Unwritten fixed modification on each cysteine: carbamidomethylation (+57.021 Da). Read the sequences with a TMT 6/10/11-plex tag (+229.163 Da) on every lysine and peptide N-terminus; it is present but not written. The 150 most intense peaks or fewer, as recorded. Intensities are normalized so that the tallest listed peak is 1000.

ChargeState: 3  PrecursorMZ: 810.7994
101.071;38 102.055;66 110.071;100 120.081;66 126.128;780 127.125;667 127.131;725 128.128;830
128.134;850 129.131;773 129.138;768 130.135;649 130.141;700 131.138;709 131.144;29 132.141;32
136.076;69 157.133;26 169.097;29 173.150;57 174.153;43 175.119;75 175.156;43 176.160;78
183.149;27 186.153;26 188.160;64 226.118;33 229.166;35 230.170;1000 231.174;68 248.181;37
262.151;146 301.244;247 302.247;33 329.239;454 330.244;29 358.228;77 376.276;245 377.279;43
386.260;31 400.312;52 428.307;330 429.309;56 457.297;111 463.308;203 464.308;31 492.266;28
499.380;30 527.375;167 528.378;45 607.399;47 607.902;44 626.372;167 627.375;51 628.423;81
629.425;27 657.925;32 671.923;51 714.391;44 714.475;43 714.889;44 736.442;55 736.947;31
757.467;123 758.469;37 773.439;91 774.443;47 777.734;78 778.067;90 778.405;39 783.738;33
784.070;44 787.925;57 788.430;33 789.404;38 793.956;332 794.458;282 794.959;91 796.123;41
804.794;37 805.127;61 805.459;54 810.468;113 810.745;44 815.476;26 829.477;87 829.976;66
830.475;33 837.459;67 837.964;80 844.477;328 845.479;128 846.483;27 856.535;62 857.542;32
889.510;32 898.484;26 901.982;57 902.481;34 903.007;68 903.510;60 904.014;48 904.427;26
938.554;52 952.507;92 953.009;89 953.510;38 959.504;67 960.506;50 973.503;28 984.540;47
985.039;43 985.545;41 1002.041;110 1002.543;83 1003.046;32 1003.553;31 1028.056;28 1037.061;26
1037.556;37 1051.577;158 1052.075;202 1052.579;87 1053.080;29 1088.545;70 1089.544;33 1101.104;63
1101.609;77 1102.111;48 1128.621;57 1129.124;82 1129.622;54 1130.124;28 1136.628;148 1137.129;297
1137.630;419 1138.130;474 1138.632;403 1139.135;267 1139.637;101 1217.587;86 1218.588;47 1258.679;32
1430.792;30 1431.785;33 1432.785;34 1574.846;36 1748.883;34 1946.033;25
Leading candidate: VVVTEVKEEDAFYSK
Chance of being right: 0.99
Error: +4.2 ppm; Share of listed intensity explained: 76%; Precursor neutral mass: 2429.376 Da; Order taken from the database: none
Peak annotations:
E immonium 102.055
F immonium 120.081
tag reporter 126.128
tag reporter 127.125
tag reporter 127.131
tag reporter 128.128
tag reporter 128.134
tag reporter 129.131
tag reporter 129.138
tag reporter 130.135
tag reporter 130.141
tag reporter 131.138
tag reporter 131.144
tag reporter isotope 132.141
Y immonium 136.076
whole tag 230.170
whole tag isotope 231.174
a1 301.244
a1 isotope 302.247
b1 329.239
b1 isotope 330.244
y1 376.276
y1 isotope 377.279
a2 400.312
b2 428.307
b2 isotope 429.309
y2 463.308
y2 isotope 464.308
a3 499.380
b3 527.375
b3 isotope 528.378
b7++ 607.399
b7++ isotope 607.902
y3 626.372
y3 isotope 627.375
b4 628.423
b4 isotope 629.425
b8++ 671.923
b9++ 736.442
b9++ isotope 736.947
b5 757.467
b5 isotope 758.469
y4 773.439
y4 isotope 774.443
y9++ 787.925
y9++ isotope 788.430
b10++ 793.956
b10++ isotope 794.458
b10++ 2nd isotope 794.959
precursor-H2O+++ 804.794
precursor-NH3+++ 805.127
precursor-NH3+++ isotope 805.459
b11++ 829.477
b11++ isotope 829.976
b11++ 2nd isotope 830.475
y10++ 837.459
y10++ isotope 837.964
y5 844.477
y5 isotope 845.479
y5 2nd isotope 846.483
b6 856.535
b6 isotope 857.542
y11++ 901.982
y11++ isotope 902.481
b12++ 903.007
b12++ isotope 903.510
b12++ 2nd isotope 904.014
y12++ 952.507
y12++ isotope 953.009
y12++ 2nd isotope 953.510
y6 959.504
y6 isotope 960.506
b13++ 984.540
b13++ isotope 985.039
b13++ 2nd isotope 985.545
y13++ 1002.041
y13++ isotope 1002.543
y13++ 2nd isotope 1003.046
y13++ 3rd isotope 1003.553
b14++ 1028.056
y14++ 1051.577
y14++ isotope 1052.075
y14++ 2nd isotope 1052.579
y14++ 3rd isotope 1053.080
y7 1088.545
y7 isotope 1089.544
y8 1217.587
y8 isotope 1218.588
y9 1574.846

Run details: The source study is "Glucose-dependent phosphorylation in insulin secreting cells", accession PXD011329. Species of origin: Rattus norvegicus. The sample: strain: INS-1E; material: cell lysate; medium: Krebs-Ringer bicarbonate HEPES buffer; extract: TiO2 phosphopeptide-enriched; multiplexed conditions: high glucose 16.7 mM and low glucose 2.5 mM at 5, 30 and 60 min. The peptides come from proteins digested with trypsin. Measurements were performed with LTQ Orbitrap Elite as the instrument.